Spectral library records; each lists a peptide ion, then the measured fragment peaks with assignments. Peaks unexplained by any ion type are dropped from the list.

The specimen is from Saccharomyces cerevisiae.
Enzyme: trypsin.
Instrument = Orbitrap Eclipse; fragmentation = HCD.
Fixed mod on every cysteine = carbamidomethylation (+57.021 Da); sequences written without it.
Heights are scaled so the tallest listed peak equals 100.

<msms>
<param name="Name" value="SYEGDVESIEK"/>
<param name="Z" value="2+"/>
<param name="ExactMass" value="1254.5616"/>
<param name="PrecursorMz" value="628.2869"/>
<mzs>223.106 251.102 476.270 605.312 819.406 876.426 1005.470</mzs>
<intensities>100 19 6 8 7 38 45</intensities>
<label>"a2" "b2" "y4" "y5" "y7" "y8" "y9"</label>
</msms>
Confidence: 99%